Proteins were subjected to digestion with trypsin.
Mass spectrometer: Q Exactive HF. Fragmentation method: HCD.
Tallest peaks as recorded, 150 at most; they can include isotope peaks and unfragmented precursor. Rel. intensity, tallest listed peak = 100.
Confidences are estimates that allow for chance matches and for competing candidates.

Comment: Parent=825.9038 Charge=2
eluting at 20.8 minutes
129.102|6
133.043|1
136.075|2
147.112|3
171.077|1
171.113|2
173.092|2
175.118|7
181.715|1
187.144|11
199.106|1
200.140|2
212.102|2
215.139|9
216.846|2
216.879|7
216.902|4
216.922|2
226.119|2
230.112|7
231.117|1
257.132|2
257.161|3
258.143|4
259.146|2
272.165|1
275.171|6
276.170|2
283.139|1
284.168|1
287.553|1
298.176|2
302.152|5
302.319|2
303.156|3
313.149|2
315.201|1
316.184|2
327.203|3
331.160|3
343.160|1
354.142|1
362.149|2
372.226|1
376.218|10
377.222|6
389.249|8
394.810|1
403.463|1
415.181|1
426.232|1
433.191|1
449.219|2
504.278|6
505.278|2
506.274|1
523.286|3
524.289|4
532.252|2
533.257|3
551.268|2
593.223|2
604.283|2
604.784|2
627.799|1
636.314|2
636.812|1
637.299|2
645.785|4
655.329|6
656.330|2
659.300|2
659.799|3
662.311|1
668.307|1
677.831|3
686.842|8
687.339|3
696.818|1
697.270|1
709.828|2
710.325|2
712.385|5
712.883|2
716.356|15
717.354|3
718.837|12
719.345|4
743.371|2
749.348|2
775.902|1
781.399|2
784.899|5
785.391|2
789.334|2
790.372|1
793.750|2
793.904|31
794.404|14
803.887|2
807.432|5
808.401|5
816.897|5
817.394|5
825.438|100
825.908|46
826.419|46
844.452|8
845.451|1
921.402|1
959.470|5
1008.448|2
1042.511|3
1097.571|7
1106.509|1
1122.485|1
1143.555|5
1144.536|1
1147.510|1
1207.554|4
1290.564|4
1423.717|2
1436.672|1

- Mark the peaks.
  * 175.118 = y1
* 187.144 = a2
* 215.139 = b2
* 276.170 = y2
* 298.176 = b3-H2O
* 313.149 = internal TQT-H2O
* 316.184 = b3
* 331.160 = internal TQT
* 372.226 = y3-NH3
* 389.249 = y3
* 426.232 = b4-H2O
* 504.278 = y4
* 505.278 = y4 13C
* 604.283 = y10++
* 604.784 = y10++ 13C
* 636.314 = y11-CH4SO++
* 636.812 = y11-CH4SO++ 13C
* 659.300 = y11-H2O++
* 659.799 = y11-NH3++
* 668.307 = y11++
* 686.842 = y12-CH4SO++
* 687.339 = y12-CH4SO++ 13C
* 709.828 = y12-H2O++
* 710.325 = y12-NH3++
* 716.356 = y6
* 717.354 = y6 13C
* 718.837 = y12++
* 719.345 = y12++ 13C
* 789.334 = b7-H2O
* 793.904 = precursor-CH4SO++
* 794.404 = precursor-CH4SO++ 13C
* 816.897 = precursor-H2O++
* 817.394 = precursor-NH3++
* 844.452 = y7
* 845.451 = y7 13C
* 959.470 = y8
* 1042.511 = y9-CH4SO
* 1106.509 = y9
* 1143.555 = y10-CH4SO
* 1147.510 = b10
* 1207.554 = y10
* 1436.672 = y12

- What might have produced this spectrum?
  1. TLTQTM(+15.99)DKPDDLTR (almost certain, 99%)

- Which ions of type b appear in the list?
  b2, b3 and b10.